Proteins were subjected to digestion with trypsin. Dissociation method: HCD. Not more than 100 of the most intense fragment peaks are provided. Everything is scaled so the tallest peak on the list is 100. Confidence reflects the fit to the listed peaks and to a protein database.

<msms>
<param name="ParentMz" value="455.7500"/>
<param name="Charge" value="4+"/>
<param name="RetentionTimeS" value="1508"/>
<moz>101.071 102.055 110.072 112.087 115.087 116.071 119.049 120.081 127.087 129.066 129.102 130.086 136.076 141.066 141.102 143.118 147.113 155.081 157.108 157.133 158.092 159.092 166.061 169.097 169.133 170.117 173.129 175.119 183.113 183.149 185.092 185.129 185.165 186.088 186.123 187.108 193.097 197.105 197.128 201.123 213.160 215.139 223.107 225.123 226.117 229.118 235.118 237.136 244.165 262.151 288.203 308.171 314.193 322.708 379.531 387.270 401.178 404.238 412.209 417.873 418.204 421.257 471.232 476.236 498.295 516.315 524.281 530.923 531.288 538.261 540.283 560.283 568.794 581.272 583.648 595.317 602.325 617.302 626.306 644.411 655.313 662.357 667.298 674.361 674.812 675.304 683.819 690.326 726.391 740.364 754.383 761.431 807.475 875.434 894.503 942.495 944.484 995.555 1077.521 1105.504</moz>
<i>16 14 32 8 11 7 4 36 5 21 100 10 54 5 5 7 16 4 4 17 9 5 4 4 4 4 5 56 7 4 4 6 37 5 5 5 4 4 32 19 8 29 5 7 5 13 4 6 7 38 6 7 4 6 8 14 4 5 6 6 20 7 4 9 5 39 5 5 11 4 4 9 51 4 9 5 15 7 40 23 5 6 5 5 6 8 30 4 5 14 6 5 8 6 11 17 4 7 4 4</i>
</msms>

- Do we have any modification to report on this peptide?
  The answer is no.

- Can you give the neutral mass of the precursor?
  From (m/z − 1.00728) × 4 we get 1818.971 Da.

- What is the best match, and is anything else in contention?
  AGQERPSVTSYKEVLR 0.90

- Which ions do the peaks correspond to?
  101.071 is a2, 102.055 is imm. E, 112.087 is imm. R-NH3, 129.066 is b2, 136.076 is imm. Y, 157.108 is y1-H2O, 158.092 is y1-NH3, 175.119 is y1, 288.203 is y2, 314.193 is y5-NH3++, 322.708 is y5++, 387.270 is y3, 404.238 is y6++, 471.232 is GQER internal, 516.315 is y4, 583.648 is y15+++, 644.411 is y5, 807.475 is y6, 894.503 is y7, 995.555 is y8

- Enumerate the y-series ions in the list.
  y1, y2, y3, y4, y5, y6, y7, y8 and y15.